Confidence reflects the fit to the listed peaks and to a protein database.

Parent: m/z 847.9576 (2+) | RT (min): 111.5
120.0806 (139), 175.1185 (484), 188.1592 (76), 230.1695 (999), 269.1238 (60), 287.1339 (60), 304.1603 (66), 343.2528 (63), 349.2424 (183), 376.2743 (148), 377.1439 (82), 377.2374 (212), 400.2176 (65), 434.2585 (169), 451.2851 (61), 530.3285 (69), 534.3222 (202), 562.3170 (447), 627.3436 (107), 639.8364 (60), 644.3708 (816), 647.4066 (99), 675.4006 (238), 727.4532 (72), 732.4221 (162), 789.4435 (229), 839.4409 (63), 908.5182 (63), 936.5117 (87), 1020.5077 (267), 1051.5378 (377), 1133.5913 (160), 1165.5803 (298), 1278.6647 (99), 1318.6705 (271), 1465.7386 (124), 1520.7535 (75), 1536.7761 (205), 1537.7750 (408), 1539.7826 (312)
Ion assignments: 175.1185 (y1), 304.1603 (y2), 530.3285 (y4), 644.3708 (y5), 1020.5077 (y9), 1133.5913 (y10), 1318.6705 (y12), 377.2374 (b1), 434.2585 (b2), 562.3170 (b3), 675.4006 (b4), 732.4221 (b5), 789.4435 (b6), 936.5117 (b7), 1051.5378 (b8), 1165.5803 (b9), 1278.6647 (b10), 287.1339 (y2-NH3), 400.2176 (y3-NH3), 627.3436 (y5-NH3), 349.2424 (a1), 534.3222 (a3), 647.4066 (a4), 908.5182 (a7), 839.4409 (parent-NH3^2), 377.1439 (internal FDN), 120.0806 (imm(F)), 230.1695 (tag ion)
Putative IDs:
* [+229.1629]-FGQLGGFDNLLER, 99%
Mods: a TMT 6/10/11-plex tag on the N-terminus | Explained intensity: 80% | Bonds covered: 12 of 12 | Source protein: Probable ubiquitin carboxyl-terminal hydrolase FAF (faf, P55824) | Location: 273-285 | Protein's organism: Drosophila melanogaster | Observed mass: 1693.901 Da | Residues the ladder does not order: none

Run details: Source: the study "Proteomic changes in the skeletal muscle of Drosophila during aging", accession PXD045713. Taxonomy: Drosophila melanogaster. Sample details: run type: fraction series; strain: w1118; material: thorax (skeletal muscle), male; mixed conditions: age 1 week and 8 weeks; fraction: 3. Proteolytic enzyme: trypsin. Data were collected with HCD fragmentation on Orbitrap Fusion.